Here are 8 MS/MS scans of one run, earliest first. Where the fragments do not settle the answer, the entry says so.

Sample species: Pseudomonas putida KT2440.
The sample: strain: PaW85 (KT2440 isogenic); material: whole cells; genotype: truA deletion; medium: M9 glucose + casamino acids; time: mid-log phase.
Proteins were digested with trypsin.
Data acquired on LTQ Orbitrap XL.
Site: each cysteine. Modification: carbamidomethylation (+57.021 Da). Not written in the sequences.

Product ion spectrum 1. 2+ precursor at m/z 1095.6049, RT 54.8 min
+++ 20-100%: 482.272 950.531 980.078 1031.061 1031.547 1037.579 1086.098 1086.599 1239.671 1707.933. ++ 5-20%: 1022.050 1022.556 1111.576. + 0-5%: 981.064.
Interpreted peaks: y4 482.272, y9 950.531, y18++ 980.078, y19++ 1037.579, b10 1111.576, b11 1239.671, b16 1707.933, b19++ 1022.050, prec-H2O++ 1086.098, prec-NH3++ 1086.599, b19++ iso1 1022.556
Candidate peptides: {"DDVERGQVLVKPGSVKPHTK isolated at M+1": "probable, 90%"}
Calculated mass: 2188.1964 Da
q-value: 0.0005
Observed mass: 2189.195 Da (M+1 peak)

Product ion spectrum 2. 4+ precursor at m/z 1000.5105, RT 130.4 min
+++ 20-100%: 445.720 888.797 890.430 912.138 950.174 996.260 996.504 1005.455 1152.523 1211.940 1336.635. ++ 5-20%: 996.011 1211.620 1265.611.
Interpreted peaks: y8 890.430, y8++ 445.720, y9 1005.455, y10 1152.523, y11 1265.611, y12 1336.635, y35+++ 1211.620, b27+++ 912.138, prec-H2O++++ 996.011, prec-NH3++++ 996.260, prec-NH3++++ iso1 996.504
Candidate peptides: {"HTKPNPMAGVQGGIVEKEAPLHASNVAIFN[Deamidated]GETNKADR": "uncertain, 60%", "another sequence or form": "uncertain, 40%"}
Observed mass: 3998.013 Da

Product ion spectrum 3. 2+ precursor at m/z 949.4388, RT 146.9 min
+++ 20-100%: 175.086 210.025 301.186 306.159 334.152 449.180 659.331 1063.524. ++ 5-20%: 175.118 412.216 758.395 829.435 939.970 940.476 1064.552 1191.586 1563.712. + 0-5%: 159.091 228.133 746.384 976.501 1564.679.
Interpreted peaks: y3 301.186, y6 659.331, y7 758.395, y8 829.435, y9 976.501, y10 1063.524, y11 1191.586, y14 1563.712, b2 334.152, b3 449.180, y4-NH3 412.216, a2 306.159, Imm-W 159.091
Candidate peptides: {"FWDEQQSFAVTEQPGK isolated at M+1": "secure, 99%"}
Calculated mass: 1895.8690 Da
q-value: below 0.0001
Protein's organism: Pseudomonas putida
Observed mass: 1896.863 Da (M+1 peak)

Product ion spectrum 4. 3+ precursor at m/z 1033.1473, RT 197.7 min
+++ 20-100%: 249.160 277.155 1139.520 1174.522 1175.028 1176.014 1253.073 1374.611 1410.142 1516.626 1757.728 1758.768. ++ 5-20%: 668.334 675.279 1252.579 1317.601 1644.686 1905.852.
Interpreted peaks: y5 668.334, y12 1516.626, y14 1758.768, y15 1905.852, y18++ 1139.520, y19++ 1175.028, y21++ 1253.073, y22++ 1317.601, y23++ 1374.611, y24++ 1410.142, b2 277.155, a2 249.160
Candidate peptides: {"IYANEGVAQMLFLESDEECEVSYKDR isolated at M+2": "probable, 90%"}
Calculated mass: 3094.3900 Da
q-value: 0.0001
Protein's organism: Pseudomonas putida
Observed mass: 3096.420 Da (M+2 peak)

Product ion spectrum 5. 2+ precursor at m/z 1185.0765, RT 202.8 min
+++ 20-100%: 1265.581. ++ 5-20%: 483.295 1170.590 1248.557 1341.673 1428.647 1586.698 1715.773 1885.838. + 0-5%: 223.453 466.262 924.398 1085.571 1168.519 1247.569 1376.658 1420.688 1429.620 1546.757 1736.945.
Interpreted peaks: y8 924.398, y10 1168.519, y11 1265.581, y12 1428.647, y14 1586.698, y15 1715.773, y17 1885.838, b5 483.295, y11-H2O 1247.569, y11-NH3 1248.557, b5-NH3 466.262, b11-H2O 1085.571
Candidate peptides: {"GVINVGLEGTYPPFSFQDENGK isolated at M+1": "probable, 90%"}
Calculated mass: 2367.1383 Da
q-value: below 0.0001
Protein's organism: Pseudomonas putida
Observed mass: 2368.138 Da (M+1 peak)

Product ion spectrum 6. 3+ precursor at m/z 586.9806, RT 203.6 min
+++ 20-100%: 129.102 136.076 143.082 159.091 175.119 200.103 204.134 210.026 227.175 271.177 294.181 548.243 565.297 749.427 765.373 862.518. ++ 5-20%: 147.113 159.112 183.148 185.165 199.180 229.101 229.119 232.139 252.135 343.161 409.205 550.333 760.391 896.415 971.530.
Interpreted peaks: y1 147.113, y2 294.181, y3 409.205, y6 765.373, y7 896.415, b5 550.333, b7 749.427, b8 862.518, y1-H2O 129.102, a2 159.112, int. QVD 343.161
Candidate peptides: {"SVLHIAQLMEQVDFK isolated at M+1": "secure, 99%"}
Calculated mass: 1756.9182 Da
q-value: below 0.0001
Protein's organism: Pseudomonas putida
Observed mass: 1757.920 Da (M+1 peak)

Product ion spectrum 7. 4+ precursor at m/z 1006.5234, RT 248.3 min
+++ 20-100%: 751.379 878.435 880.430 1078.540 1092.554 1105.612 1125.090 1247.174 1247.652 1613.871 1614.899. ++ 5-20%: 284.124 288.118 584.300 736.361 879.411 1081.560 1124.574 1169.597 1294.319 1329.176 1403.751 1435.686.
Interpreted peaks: y7 751.379, y10 1092.554, y13 1403.751, y15 1613.871, y21++ 1105.612, y24++ 1247.174, b3 288.118, b10-H2O 878.435, b10-NH3 879.411, b12-H2O 1078.540, int. PGE 284.124
Candidate peptides: {"SEAAGAAPQLSLAVVYPGEPGVTLEPLPTLPLMPEVGHGR isolated at M+2": "uncertain, 55%", "another sequence or form": "uncertain, 45%"}
Observed mass: 4022.064 Da (M+2 peak)

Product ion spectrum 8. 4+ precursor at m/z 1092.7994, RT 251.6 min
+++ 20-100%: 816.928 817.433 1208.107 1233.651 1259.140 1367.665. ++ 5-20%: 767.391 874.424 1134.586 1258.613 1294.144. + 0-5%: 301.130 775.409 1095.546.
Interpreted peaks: y15++ 874.424, y21++ 1208.107, y22++ 1258.613, y23++ 1294.144, y24++ 1367.665, b7 775.409, b10 1134.586, b11 1233.651, b13++ 767.391, b14++ 816.928, int. WN 301.130, b14++ iso1 817.433
Candidate peptides: {"VYADLGRPYVVWNVFATPELSLQPVTHCFPIAGCVAYR isolated at M+2": "outside chance, 25%", "VYADIGRPYVVWNVFATPELSLQPVTHCFPIAGCVAYR isolated at M+2": "outside chance, 25%", "another sequence or form": "uncertain, 50%"}
The I/L forms fit the peaks equally well.
Observed mass: 4367.168 Da (M+2 peak)